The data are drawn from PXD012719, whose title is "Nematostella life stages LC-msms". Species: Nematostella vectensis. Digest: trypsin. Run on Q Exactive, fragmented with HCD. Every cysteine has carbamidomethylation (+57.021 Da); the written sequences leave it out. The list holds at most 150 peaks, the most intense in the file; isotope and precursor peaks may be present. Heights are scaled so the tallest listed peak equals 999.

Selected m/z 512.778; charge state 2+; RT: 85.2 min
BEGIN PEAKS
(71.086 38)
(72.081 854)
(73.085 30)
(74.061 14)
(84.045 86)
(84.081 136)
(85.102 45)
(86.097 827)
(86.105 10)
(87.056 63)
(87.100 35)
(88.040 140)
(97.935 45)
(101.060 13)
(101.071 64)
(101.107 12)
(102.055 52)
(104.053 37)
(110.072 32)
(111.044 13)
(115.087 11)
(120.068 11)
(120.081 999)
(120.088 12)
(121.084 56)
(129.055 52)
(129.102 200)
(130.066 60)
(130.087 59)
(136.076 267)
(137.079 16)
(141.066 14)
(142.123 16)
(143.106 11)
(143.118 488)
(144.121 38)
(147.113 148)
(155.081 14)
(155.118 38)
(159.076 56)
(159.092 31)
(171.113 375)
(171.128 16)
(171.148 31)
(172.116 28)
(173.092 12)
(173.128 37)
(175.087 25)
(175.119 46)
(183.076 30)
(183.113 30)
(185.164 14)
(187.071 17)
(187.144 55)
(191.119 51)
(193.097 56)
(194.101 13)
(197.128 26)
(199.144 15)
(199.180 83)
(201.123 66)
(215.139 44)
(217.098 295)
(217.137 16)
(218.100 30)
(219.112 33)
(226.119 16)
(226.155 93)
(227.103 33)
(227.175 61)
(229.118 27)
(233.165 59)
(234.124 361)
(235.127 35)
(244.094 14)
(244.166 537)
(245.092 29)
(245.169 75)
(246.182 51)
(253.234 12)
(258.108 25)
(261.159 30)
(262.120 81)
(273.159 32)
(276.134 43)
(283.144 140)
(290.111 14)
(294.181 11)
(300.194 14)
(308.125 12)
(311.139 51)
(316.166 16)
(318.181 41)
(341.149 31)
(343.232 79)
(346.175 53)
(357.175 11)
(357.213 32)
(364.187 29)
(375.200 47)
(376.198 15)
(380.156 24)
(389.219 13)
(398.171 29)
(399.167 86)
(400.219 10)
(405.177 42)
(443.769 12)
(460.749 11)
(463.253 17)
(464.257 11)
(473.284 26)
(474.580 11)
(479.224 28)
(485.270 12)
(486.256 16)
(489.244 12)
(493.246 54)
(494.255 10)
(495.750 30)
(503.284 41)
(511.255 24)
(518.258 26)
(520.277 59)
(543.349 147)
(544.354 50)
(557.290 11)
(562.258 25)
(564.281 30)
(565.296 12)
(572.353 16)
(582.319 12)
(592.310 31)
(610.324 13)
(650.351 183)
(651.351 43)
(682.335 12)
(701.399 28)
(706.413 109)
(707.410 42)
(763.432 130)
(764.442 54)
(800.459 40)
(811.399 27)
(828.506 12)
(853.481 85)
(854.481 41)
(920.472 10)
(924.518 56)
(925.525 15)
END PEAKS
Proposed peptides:
#1 NFLFQEVK	0.95
Modifications: none; Calculated mass: 1023.5389 Da; Intensity explained: 48%; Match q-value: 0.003; Protein match: Nuclear pore complex protein Nup205 (NEMVEDRAFT_v1g137206, A7SXW2); Taxon: Nematostella vectensis; Observed mass: 1023.541 Da; Order not shown by the fragments: N1-F2, Q5-E6
Matched peaks: y(1) at 147.113, y(2) at 246.182, y(4) at 503.284, y(5) at 650.351, y(6) at 763.432, b(2) at 262.120, b(3) at 375.200, y(1)-18 at 129.102, y(1)-17 at 130.087, y(3)-18 at 357.213, y(4)-18 at 485.270, y(4)-17 at 486.256, b(2)-17 at 245.092, a(1) at 87.056, a(2) at 234.124, int(EV-28) at 201.123, int(EV) at 229.118, int(FL-28) at 233.165, int(QE) at 258.108, int(FL) at 261.159, int(FQ) at 276.134, int(QEV) at 357.175, int(LFQ) at 389.219, int(FQE) at 405.177, int(LFQE) at 518.258, Imm-V at 72.081, Imm-E-18 at 84.045, Imm-K-17 at 84.081, Imm-L/I at 86.097, Imm-Q at 101.071, Imm-K at 101.107, Imm-E at 102.055, Imm-F at 120.081, Imm-V 13C at 73.085, Imm-L/I 13C at 87.100, Imm-F 13C at 121.084, a(2) 13C at 235.127, y(5) 13C at 651.351, y(6) 13C at 764.442